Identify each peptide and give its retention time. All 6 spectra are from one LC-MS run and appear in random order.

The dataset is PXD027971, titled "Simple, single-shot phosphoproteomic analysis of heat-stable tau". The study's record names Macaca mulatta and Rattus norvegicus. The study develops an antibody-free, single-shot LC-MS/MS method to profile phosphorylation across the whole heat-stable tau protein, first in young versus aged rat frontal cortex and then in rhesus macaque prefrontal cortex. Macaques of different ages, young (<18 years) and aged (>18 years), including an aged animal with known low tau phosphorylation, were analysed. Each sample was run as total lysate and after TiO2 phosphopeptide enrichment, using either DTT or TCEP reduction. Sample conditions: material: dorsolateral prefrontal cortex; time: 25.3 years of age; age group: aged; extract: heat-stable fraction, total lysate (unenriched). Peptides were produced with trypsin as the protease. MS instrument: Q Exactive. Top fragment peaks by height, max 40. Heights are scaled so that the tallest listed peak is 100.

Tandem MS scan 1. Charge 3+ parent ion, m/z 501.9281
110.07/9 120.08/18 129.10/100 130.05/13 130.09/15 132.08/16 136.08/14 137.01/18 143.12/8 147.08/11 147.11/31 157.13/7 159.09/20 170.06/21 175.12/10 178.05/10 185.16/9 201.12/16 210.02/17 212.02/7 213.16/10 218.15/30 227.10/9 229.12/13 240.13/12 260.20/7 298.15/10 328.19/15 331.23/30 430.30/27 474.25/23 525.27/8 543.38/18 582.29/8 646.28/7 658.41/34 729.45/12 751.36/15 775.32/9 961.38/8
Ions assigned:
147.11  y1 +K
218.15  y2 +A
331.23  y3 +L
430.30  y4 +V
543.38  y5 +L
658.41  y6 +D
729.45  y7 +A
646.28  b5
775.32  b6 +E
961.38  b8 +AD
129.10  y1-H2O
130.09  y1-NH3
201.12  y2-NH3
298.15  b2-NH3
328.19  internal-DLV
159.09  immonium W
Putative peptide: WKDTDEADLVLAK (0.99)
RT (min): 95.5

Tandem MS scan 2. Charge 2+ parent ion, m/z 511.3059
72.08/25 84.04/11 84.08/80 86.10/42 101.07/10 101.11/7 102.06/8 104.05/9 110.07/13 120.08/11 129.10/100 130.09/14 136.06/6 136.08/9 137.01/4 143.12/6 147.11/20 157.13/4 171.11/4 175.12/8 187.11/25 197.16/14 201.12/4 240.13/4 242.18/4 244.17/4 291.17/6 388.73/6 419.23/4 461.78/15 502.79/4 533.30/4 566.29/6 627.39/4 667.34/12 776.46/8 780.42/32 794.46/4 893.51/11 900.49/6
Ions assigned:
147.11  y1 +K
291.17  y3 +GS
419.23  y4 +Q
566.29  y5 +F
667.34  y6 +T
780.42  y7 +L
893.51  y8 +I
242.18  b2 +KI
129.10  y1-H2O
130.09  y1-NH3
101.11  a1
502.79  p-NH3++
84.04  immonium Q-NH3
84.08  immonium K-NH3
86.10  immonium L/I
101.07  immonium Q
120.08  immonium F
Putative peptide: KILTFQGSK (0.99)
RT (min): 64.0

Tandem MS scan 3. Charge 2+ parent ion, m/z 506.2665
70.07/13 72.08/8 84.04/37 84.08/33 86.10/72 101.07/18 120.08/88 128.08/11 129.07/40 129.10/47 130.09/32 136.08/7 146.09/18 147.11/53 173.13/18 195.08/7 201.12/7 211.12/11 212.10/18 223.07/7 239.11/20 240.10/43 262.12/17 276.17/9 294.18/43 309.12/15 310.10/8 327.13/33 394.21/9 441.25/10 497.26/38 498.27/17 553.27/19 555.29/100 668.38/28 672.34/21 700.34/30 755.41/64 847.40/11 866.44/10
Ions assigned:
147.11  y1 +K
294.18  y2 +F
441.25  y3 +F
498.27  y4 +G
555.29  y5 +G
668.38  y6 +L
755.41  y7 +S
129.10  y1-H2O
130.09  y1-NH3
276.17  y2-H2O
866.44  y8-NH3
239.11  b2-H2O
240.10  b2-NH3
327.13  b3-NH3
553.27  b6-H2O
700.34  b7-H2O
101.07  a1
497.26  p-H2O++
173.13  internal-SL-CO
201.12  internal-SL
262.12  internal-GGF
84.04  immonium Q-NH3
84.08  immonium K-NH3
86.10  immonium L/I
120.08  immonium F
Putative peptide: QQSLGGFFK (0.99)
RT (min): 101.7

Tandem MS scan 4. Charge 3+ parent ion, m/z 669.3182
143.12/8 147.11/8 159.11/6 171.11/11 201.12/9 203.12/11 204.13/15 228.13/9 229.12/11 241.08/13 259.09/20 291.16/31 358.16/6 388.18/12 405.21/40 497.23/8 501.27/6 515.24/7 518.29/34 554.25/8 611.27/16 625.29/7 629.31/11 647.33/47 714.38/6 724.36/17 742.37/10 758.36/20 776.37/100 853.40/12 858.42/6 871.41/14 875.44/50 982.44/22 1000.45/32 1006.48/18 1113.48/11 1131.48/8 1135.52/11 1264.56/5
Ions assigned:
147.11  y1 +K
204.13  y2 +G
291.16  y3 +S
405.21  y4 +N
518.29  y5 +L
647.33  y6 +E
776.37  y7 +E
875.44  y8 +V
1006.48  y9 +M
1135.52  y10 +E
1264.56  y11 +E
171.11  b2 +VA
228.13  b3 +G
515.24  b6 +TGE
742.37  b9 +GGL
871.41  b10 +E
1000.45  b11 +E
1131.48  b12 +M
388.18  y4-NH3
758.36  y7-H2O
858.42  y8-NH3
497.23  b6-H2O
554.25  b7-H2O
611.27  b8-H2O
724.36  b9-H2O
853.40  b10-H2O
982.44  b11-H2O
1113.48  b12-H2O
143.12  a2
714.38  a9
201.12  internal-VE-CO
229.12  internal-VE
241.08  internal-EE-H2O
259.09  internal-EE
358.16  internal-VEE
Putative peptide: VAGTGEGGLEEMVEELNSGK (0.99)
RT (min): 150.7

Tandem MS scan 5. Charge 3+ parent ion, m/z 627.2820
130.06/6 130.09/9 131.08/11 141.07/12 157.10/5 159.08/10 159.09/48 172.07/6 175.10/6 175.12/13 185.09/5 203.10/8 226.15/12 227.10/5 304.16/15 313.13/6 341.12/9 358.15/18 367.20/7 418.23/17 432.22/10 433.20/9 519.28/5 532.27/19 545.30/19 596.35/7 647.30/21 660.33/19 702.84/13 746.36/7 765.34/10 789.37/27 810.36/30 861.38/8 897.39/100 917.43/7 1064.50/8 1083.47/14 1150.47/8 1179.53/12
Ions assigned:
175.12  y1 +R
304.16  y2 +E
432.22  y3 +Q
545.30  y4 +L
660.33  y5 +D
789.37  y6 +E
917.43  y7 +Q
1064.50  y8 +F
1179.53  y9 +D
702.84  y11++ +PK
746.36  y12++ +S
861.38  y14++ +DD
159.08  b2 +GT
141.07  b2-H2O
131.08  a2
Putative peptide: GTDDSPKDFQEDLQER (0.99)
RT (min): 81.3

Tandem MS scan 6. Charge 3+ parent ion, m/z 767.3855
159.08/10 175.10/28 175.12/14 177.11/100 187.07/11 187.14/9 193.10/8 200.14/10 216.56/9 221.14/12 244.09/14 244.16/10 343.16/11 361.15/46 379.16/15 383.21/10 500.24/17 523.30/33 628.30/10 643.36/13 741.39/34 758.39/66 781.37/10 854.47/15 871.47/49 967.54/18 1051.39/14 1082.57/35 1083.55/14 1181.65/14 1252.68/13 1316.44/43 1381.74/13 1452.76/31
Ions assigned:
500.24  y4
628.30  y5 +Q
741.39  y6 +L
854.47  y7 +L
967.54  y8 +L
1082.57  y9 +D
1181.65  y10 +V
1252.68  y11 +A
1381.74  y12 +E
1452.76  y13 +A
187.07  b2 +AD
244.09  b3 +G
159.08  a2
343.16  internal-DNL
Putative peptide: ADGYVDNLAEAVDLLLQHTDK (0.99)
RT (min): 168.4